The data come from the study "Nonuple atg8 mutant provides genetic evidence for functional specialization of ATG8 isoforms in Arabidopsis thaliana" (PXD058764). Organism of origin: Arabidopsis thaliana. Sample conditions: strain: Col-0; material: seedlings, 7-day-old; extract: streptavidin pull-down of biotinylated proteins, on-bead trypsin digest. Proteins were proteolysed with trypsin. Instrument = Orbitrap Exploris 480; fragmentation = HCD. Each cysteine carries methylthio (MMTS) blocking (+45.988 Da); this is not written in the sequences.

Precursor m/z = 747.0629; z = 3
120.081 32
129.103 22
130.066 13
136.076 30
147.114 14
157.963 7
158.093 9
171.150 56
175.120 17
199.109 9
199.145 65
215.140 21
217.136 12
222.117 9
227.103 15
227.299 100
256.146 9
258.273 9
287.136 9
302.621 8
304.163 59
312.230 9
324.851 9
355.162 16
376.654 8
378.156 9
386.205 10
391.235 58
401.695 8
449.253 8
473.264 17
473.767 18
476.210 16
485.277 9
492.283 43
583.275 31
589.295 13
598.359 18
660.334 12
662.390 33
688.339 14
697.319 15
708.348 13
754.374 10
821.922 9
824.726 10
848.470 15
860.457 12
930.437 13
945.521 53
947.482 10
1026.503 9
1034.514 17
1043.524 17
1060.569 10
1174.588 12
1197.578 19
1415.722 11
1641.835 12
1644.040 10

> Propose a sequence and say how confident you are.
VVITGQPEQLDNPWGITPFK (prob. 99%)

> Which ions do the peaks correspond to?
- immonium F, 120.081
- y1-H2O, 129.103
- y1, 147.114
- a2, 171.150
- b2, 199.145
- int. TGQ, 287.136
- b3, 312.230
- int. QPE, 355.162
- y3, 391.235
- y8 2+, 473.264
- y8 2+ isotope, 473.767
- y4, 492.283
- int. PEQLD, 583.275
- b6, 598.359
- y6, 662.390
- int. PEQLDN, 697.319
- y7, 848.470
- y8, 945.521
- y10, 1174.588
- y12, 1415.722
- y14, 1641.835